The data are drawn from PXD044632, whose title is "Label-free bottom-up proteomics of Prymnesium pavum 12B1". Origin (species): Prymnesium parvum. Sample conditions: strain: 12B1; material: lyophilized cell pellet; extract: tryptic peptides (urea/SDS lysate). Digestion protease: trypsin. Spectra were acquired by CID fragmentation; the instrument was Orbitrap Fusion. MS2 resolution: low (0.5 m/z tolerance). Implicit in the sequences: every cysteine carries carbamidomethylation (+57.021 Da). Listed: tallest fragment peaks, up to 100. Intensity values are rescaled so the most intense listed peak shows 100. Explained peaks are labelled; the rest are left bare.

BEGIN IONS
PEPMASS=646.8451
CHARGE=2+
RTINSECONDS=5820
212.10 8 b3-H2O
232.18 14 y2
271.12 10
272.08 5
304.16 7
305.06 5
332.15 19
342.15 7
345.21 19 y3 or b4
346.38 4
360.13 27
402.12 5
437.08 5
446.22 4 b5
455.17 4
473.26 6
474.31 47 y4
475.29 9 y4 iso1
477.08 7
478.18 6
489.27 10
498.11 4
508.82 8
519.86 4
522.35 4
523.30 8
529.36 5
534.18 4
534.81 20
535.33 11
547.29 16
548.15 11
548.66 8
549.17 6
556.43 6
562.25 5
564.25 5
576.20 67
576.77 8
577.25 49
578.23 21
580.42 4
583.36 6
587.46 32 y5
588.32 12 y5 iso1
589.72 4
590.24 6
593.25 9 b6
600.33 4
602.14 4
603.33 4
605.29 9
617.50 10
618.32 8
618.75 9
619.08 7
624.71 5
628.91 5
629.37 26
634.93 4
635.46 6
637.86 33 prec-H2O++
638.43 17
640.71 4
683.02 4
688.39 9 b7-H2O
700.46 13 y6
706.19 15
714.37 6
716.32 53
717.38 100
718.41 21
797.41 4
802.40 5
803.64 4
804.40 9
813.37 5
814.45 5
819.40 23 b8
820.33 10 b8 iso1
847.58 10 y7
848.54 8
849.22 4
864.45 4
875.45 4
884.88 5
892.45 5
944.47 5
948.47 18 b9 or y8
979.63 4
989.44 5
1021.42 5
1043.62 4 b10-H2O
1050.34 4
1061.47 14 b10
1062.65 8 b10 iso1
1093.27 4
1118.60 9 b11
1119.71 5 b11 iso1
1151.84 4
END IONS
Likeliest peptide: AASDTFLLEIGR
Posterior probability: 0.99
Modified residues: none; Elemental formula: C57H93N15O19; Calculated mass: 1291.6772 Da; Precursor mass error: -1.2 ppm; Share of listed intensity explained: 27%; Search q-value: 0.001; Taxon: Prymnesium parvum; Order not fixed by the main ion series: A1-T5, E9-I10